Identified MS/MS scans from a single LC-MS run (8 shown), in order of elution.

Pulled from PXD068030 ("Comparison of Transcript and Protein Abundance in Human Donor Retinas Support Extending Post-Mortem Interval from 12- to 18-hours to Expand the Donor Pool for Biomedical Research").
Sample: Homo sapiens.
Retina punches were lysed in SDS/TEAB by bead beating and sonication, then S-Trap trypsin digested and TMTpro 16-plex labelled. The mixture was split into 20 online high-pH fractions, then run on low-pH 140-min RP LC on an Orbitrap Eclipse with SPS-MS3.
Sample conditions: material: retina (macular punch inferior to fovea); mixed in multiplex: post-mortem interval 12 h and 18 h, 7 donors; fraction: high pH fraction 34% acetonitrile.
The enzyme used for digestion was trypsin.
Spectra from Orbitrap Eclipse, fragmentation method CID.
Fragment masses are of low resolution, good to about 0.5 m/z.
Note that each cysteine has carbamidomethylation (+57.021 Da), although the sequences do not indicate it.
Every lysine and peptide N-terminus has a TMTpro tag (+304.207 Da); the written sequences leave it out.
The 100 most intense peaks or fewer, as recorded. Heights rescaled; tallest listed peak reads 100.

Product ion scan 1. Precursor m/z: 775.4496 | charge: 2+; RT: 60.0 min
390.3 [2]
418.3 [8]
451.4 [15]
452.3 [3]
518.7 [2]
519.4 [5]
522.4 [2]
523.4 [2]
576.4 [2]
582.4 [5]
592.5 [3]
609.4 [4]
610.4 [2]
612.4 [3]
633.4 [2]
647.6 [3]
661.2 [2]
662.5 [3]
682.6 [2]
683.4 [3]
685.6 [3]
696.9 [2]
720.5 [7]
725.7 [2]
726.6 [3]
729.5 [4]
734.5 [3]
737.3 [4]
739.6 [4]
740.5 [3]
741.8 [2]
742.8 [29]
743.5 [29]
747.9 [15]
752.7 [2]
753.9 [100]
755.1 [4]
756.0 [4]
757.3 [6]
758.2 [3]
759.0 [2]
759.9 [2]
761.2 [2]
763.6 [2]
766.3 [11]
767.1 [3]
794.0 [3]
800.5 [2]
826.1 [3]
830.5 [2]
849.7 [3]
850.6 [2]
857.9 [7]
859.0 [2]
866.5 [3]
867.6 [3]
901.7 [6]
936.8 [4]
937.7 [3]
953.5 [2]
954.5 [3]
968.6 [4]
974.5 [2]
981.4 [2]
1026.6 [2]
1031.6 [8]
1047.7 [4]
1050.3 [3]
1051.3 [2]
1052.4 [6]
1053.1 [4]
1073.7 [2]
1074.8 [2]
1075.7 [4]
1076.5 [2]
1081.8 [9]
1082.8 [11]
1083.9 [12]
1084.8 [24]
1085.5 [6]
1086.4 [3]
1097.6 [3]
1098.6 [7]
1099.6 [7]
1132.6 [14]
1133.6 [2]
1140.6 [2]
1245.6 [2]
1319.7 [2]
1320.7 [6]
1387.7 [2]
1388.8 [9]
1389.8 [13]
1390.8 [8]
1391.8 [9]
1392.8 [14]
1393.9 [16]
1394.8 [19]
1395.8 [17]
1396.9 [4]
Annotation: 390.3 a1, 418.3 b1, 451.4 y1, 452.3 y1 isotope, 519.4 b2, 576.4 b3, 582.4 y2, 633.4 b4, 683.4 y3, 720.5 b5, 766.3 parent-H2O 2+, 830.5 y4, 867.6 b6, 968.6 b7, 974.5 y6, 1031.6 y7, 1099.6 b8, 1132.6 y8, 1133.6 y8 isotope
First choice: LTGGSFTMK [90%]
Mods: only the fixed ones | Calculated mass: 1548.8831 Da | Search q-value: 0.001 | Order not shown by the fragments: none

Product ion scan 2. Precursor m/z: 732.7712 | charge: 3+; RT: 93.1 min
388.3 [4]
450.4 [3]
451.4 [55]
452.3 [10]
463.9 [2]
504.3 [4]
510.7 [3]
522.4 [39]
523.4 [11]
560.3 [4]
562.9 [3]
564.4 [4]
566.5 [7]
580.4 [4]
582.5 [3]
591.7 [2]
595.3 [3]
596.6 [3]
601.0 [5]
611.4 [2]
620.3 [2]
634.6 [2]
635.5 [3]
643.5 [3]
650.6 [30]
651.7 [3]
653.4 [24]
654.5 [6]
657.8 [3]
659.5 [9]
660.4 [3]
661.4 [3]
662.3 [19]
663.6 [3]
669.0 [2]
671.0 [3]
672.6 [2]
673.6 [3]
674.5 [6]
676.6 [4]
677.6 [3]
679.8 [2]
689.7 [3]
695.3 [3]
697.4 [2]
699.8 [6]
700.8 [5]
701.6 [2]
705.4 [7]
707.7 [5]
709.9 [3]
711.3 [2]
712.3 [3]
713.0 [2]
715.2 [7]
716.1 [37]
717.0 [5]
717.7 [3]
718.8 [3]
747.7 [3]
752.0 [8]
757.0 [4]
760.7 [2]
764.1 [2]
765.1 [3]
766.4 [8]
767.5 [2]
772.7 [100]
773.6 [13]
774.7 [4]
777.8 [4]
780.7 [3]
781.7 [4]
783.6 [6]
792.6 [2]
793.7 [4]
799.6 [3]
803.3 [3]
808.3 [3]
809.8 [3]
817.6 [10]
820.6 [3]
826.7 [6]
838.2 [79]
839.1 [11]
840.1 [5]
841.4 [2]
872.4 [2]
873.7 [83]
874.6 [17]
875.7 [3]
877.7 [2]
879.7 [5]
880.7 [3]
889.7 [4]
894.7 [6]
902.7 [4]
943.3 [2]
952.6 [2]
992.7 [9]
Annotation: 451.4 y1, 452.3 y1 isotope, 522.4 y2, 523.4 y2 isotope, 650.6 b10-H2O 2+, 653.4 y3, 654.5 y3 isotope, 659.5 b10 2+, 661.4 b4, 716.1 b11 2+, 766.4 y4, 767.5 y4 isotope, 772.7 b12 2+, 838.2 b13 2+, 873.7 b14 2+, 879.7 y5, 880.7 y5 isotope
First choice: LGSVNENLSVLLMAK [90%]
Mods: only the fixed ones | Calculated mass: 2195.2845 Da | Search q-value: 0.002 | Order not shown by the fragments: L1-V4, N5-V10

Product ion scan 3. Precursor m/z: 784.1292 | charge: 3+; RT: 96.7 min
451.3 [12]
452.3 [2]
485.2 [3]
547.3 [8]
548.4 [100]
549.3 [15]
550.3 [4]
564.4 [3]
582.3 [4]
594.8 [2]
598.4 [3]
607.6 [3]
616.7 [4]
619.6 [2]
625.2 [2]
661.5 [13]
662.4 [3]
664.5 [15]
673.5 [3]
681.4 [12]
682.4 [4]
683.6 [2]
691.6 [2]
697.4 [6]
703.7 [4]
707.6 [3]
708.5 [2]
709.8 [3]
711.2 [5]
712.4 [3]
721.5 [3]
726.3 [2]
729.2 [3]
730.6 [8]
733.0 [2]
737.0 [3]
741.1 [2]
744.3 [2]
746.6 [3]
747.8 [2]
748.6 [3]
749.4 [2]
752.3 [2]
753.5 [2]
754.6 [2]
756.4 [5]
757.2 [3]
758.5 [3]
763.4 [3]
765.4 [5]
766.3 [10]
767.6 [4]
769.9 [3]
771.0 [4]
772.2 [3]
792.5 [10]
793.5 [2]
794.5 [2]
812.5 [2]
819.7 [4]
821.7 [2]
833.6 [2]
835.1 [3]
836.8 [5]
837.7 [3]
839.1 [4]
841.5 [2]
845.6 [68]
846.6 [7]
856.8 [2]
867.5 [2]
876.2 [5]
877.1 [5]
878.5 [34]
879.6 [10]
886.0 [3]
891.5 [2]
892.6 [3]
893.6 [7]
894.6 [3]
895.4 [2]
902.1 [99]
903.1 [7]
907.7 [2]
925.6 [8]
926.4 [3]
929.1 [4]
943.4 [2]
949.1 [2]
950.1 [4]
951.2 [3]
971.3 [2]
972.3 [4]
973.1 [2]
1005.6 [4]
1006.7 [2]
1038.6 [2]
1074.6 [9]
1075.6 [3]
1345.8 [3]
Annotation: 451.3 y1, 452.3 y1 isotope, 548.4 y2, 549.3 y2 isotope, 661.5 y3, 662.4 y3 isotope, 664.5 b10-H2O 2+, 730.6 b11 2+, 765.4 b4, 792.5 y4, 845.6 b13 2+, 878.5 b5, 879.6 b5 isotope, 891.5 y5, 902.1 b14 2+, 1005.6 y6, 1006.7 y6 isotope, 1074.6 b7, 1075.6 b7 isotope, 1345.8 b10
First choice: SMEILPVGTLNVMLPK [99%]
Mods: only the fixed ones | Calculated mass: 2349.3661 Da | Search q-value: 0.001 | Order not shown by the fragments: S1-I4, P6-V7, G8-L10

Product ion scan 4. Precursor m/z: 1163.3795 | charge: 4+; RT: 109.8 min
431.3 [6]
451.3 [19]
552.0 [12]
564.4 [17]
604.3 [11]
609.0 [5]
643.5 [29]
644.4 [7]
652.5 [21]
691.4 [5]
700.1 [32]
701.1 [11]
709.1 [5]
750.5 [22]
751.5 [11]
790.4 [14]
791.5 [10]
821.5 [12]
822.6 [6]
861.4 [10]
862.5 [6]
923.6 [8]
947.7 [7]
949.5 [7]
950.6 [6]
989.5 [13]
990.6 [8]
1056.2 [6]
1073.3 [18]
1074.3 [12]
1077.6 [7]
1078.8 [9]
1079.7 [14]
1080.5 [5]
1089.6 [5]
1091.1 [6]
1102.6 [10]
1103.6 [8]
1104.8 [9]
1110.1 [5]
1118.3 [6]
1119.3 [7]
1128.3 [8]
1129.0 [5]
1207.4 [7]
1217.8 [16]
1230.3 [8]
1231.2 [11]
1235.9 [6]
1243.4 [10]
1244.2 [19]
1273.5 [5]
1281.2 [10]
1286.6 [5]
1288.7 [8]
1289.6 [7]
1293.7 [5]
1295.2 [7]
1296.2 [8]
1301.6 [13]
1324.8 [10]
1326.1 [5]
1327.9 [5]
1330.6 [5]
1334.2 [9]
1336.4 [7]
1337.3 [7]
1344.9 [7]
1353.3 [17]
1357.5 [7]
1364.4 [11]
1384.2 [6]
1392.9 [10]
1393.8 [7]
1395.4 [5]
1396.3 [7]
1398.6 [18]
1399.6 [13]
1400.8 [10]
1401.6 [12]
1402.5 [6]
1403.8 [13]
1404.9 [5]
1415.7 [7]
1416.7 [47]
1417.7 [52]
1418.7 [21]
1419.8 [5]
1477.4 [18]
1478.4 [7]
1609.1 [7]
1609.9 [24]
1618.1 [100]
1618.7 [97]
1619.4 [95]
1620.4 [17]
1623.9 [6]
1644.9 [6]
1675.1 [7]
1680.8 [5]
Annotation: 451.3 y1, 564.4 y2, 604.3 b3, 750.5 y3, 751.5 y3 isotope, 790.4 b4, 821.5 y4, 822.6 y4 isotope, 861.4 b5, 862.5 b5 isotope, 923.6 b14 2+, 989.5 b6, 990.6 b6 isotope, 1077.6 y7, 1102.6 b7, 1103.6 b7 isotope, 1230.3 y20 2+, 1281.2 y21 2+, 1286.6 b9-NH3, 1416.7 b10, 1417.7 b10 isotope, 1618.1 y28 2+, 1680.8 b13-H2O
First choice: IDAWAQLNSIPGQFTGSTGVQVLTQEQLANTGAQAWIK [90%]
Mods: only the fixed ones | Calculated mass: 4649.4739 Da | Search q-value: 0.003 | Order not shown by the fragments: I1-A3, N8-I10, P11-F14, T15-S17, G19-T31, G32-Q34

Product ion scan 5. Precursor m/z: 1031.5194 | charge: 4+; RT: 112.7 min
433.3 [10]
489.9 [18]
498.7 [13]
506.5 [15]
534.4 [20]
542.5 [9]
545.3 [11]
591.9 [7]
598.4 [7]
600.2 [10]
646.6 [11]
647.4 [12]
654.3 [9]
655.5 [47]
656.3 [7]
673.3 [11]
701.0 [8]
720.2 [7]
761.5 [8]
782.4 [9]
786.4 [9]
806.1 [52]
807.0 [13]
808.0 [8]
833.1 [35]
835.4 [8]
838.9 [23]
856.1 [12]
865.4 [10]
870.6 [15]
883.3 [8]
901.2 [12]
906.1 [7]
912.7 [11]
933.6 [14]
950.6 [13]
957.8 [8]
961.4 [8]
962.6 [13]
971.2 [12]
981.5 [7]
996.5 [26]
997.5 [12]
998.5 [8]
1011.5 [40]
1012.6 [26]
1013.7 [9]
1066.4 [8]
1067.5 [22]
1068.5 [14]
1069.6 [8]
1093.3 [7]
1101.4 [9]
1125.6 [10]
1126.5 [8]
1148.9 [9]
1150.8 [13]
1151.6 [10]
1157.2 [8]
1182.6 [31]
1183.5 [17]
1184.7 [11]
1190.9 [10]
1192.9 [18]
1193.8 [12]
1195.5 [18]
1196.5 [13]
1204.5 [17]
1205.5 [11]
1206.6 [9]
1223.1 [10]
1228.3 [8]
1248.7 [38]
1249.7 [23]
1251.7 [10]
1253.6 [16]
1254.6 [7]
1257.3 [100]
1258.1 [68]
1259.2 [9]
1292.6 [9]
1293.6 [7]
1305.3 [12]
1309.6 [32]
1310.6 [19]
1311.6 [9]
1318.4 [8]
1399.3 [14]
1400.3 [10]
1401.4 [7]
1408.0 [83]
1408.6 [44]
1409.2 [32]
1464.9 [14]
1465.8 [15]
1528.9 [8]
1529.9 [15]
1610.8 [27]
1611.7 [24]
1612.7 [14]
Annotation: 545.3 y4, 591.9 y10 2+, 598.4 b8 2+, 654.3 b3, 655.5 b9 2+, 673.3 y5, 701.0 y12 2+, 782.4 b4, 786.4 y6, 806.1 y14 2+, 865.4 b5-H2O, 883.3 b5, 996.5 b6, 997.5 b6 isotope, 1011.5 y8, 1012.6 y8 isotope, 1067.5 b7, 1068.5 b7 isotope, 1093.3 y19 2+, 1125.6 y9, 1126.5 y9 isotope, 1157.2 y20 2+, 1182.6 y10, 1183.5 y10 isotope, 1192.9 y21 2+, 1195.5 b8, 1196.5 b8 isotope, 1228.3 y22 2+, 1253.6 y11, 1254.6 y11 isotope, 1257.3 b20 2+, 1292.6 b9-NH3 or y23-H2O 2+, 1309.6 b9, 1310.6 b9 isotope, 1408.0 y25 2+, 1464.9 y26 2+, 1528.9 y27 2+, 1610.8 y14, 1611.7 y14 isotope
First choice: SMMQTLAQNPDFAAQMMVNVPLFAGNPQLQEQLR [99%]
Mods: only the fixed ones | Calculated mass: 4122.0484 Da | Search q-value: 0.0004 | Order not shown by the fragments: S1-M3, P10-F12, M16-V20, P21-L22, P27-Q28, E31-R34

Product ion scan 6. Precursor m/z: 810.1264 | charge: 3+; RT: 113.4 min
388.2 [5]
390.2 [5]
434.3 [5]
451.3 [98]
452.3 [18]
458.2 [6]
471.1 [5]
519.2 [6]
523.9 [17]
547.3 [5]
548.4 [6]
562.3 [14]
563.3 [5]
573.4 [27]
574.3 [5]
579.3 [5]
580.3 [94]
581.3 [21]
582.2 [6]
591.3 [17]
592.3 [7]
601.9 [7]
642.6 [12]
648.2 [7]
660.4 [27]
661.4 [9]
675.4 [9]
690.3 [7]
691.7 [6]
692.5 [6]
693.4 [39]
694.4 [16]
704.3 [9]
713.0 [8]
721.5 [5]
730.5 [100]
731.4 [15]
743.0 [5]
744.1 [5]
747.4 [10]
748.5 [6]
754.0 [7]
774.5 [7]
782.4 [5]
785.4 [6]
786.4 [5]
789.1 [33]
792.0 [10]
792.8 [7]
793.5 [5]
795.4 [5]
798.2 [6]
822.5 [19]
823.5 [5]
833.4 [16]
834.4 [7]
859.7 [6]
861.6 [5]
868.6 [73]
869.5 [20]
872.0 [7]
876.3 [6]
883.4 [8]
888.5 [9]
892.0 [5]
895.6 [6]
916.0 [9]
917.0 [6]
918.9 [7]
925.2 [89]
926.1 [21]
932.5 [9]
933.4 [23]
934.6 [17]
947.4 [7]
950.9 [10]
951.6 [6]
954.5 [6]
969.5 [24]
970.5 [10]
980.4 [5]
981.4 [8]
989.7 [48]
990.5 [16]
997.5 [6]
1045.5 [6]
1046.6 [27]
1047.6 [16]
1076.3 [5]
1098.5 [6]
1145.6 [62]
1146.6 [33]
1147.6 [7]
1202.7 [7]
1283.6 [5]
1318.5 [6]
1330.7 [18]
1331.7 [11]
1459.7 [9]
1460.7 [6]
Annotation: 451.3 y1, 452.3 y1 isotope, 519.2 a2, 523.9 b6 2+, 547.3 b2, 562.3 y2-H2O, 573.4 b7 2+, 580.3 y2, 581.3 y2 isotope, 601.9 b8 2+, 642.6 y8 2+, 660.4 b3, 661.4 b3 isotope, 675.4 y3-H2O, 693.4 y3, 694.4 y3 isotope, 730.5 b10 2+, 747.4 b4, 822.5 y4, 823.5 y4 isotope, 868.6 b12 2+, 916.0 b13-H2O 2+, 925.2 b13 2+, 932.5 y13-H2O 2+, 933.4 b5, 934.6 b5 isotope, 951.6 y5-H2O, 969.5 y5, 970.5 y5 isotope, 989.7 b14 2+, 1046.6 b6, 1047.6 b6 isotope, 1098.5 y6, 1145.6 b7, 1146.6 b7 isotope, 1202.7 b8, 1283.6 y8, 1330.7 b9, 1331.7 b9 isotope, 1459.7 b10, 1460.7 b10 isotope
First choice: ELISWLVGQEFELEK [99%]
Mods: only the fixed ones | Calculated mass: 2427.3547 Da | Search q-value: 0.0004 | Order not shown by the fragments: E1-L2

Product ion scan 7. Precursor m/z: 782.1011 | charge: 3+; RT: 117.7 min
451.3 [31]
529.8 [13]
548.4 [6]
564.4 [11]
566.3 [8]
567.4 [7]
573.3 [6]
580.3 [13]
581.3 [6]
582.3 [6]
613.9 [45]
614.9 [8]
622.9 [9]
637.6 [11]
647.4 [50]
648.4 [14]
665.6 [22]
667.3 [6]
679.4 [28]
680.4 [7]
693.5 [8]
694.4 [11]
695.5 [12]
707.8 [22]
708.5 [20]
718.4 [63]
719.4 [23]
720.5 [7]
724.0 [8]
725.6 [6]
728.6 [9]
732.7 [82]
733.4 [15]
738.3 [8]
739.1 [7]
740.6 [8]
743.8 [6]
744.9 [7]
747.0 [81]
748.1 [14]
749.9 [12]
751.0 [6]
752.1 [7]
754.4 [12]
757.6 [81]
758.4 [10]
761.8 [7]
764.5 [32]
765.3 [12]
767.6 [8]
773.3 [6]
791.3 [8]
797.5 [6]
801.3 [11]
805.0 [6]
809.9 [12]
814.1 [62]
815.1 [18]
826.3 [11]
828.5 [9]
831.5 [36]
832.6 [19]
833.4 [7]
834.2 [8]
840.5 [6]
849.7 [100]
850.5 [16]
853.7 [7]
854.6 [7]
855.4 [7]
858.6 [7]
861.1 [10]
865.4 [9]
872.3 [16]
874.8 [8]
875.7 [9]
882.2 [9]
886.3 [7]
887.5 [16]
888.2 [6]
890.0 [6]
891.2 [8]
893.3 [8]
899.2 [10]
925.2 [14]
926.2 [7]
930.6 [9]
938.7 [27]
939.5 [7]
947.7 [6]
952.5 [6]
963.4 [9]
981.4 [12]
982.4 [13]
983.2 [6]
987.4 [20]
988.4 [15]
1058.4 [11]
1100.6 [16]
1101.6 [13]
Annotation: 613.9 b9-H2O 2+, 622.9 b9 2+, 647.4 y5, 648.4 y5 isotope, 679.4 y13 2+ or b10 2+, 707.8 b11 2+, 718.4 y6, 719.4 y6 isotope, 757.6 b12 2+, 801.3 b4, 814.1 b13 2+, 831.5 y7, 832.6 y7 isotope, 849.7 b14 2+, 872.3 b5, 930.6 y8, 987.4 b6 or y9, 1058.4 b7, 1100.6 y10, 1101.6 y10 isotope
First choice: FDSFADASVLGVLAPYVLR [99%]
Mods: only the fixed ones | Calculated mass: 2343.2799 Da | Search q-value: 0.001 | Order not shown by the fragments: F1-F4, D6-A7, S8-V9, L10-G11, P15-R19

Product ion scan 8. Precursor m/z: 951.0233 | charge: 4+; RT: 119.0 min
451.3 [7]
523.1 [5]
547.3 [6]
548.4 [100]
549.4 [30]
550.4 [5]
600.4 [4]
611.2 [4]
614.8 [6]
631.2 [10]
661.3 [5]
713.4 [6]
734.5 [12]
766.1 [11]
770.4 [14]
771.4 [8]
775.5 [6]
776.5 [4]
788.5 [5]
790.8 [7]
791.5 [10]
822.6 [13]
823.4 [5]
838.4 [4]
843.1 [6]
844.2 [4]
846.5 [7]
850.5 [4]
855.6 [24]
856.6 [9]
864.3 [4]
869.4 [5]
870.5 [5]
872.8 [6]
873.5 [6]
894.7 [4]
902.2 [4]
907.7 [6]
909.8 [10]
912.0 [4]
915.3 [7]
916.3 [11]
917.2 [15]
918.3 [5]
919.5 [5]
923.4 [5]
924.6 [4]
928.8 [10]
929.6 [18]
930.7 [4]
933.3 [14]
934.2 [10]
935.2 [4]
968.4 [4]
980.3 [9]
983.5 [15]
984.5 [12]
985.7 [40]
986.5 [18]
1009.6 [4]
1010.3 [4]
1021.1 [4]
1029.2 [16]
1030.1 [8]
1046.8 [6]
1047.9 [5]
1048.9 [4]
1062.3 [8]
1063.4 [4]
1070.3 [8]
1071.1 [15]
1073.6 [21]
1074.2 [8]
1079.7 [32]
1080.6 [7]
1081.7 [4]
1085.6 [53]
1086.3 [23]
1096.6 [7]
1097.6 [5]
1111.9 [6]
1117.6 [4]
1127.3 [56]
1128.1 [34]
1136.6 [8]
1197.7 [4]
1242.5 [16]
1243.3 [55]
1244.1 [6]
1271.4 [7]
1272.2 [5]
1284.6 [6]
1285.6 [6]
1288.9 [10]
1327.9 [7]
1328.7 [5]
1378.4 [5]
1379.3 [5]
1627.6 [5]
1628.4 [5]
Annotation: 451.3 y1, 547.3 b2, 548.4 y2, 549.4 y2 isotope, 631.2 y9 2+, 661.3 y3, 734.5 b10 2+, 766.1 y12 2+, 775.5 y4, 776.5 y4 isotope, 822.6 y13 2+, 846.5 y5, 855.6 b12 2+, 933.3 b6, 934.2 b6 isotope, 985.7 b14 2+, 1029.2 b15 2+, 1062.3 b7, 1063.4 b7 isotope, 1079.7 b16 2+, 1127.3 b17-H2O 2+, 1242.5 b19 2+
First choice: LEGLTDEFEELEFLSTINVGLTSIANLPK [99%]
Mods: only the fixed ones | Calculated mass: 3800.0632 Da | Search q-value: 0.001 | Order not shown by the fragments: L1-E2, G3-D6, F8-E10, L11-E12, F13-L14, N18-V19, L21-I24